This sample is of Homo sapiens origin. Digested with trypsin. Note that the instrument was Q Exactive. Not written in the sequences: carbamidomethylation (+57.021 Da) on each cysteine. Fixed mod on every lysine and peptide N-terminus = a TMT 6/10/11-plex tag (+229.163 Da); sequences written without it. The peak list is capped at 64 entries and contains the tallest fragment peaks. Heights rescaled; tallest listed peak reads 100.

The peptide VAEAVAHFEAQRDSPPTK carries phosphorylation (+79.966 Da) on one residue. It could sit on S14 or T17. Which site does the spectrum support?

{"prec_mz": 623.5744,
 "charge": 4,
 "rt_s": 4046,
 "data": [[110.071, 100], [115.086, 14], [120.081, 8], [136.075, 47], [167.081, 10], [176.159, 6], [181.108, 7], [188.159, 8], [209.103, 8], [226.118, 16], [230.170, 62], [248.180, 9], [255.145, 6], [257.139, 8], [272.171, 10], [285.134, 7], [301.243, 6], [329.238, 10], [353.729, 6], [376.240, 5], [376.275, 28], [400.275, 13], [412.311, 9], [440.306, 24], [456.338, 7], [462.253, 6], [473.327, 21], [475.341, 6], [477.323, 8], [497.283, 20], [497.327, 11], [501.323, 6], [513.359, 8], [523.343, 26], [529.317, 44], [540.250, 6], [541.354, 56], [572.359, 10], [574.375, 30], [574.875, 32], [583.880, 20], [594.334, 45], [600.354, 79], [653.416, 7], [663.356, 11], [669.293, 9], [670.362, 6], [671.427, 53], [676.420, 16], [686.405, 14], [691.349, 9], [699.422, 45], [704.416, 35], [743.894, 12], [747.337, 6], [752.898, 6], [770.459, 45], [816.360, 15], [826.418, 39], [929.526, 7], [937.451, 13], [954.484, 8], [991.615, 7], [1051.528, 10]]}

The location is S14: VAEAVAHFEAQRDS[+79.9663]PPTK. The evidence from y2 at 477.323, y3 at 574.375 and y4 at 671.427 fits S14 and not T17.

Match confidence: 99%
Peak assignments: 376.275 [y1], 477.323 [y2], 574.375 [y3], 671.427 [y4], 329.238 [b1], 400.275 [b2], 529.317 [b3], 600.354 [b4], 699.422 [b5], 770.459 [b6], 653.416 [y4-H2O], 670.362 [y10-H3PO4^2], 743.894 [y11-H3PO4^2], 937.451 [y14-H2O^2], 301.243 [a1], 501.323 [a3], 572.359 [a4], 181.108 [int(AH-CO)], 209.103 [int(AH)], 257.139 [int(HF-CO)], 285.134 [int(HF)], 110.071 [imm. H], 120.081 [imm. F], 230.170 [intact tag]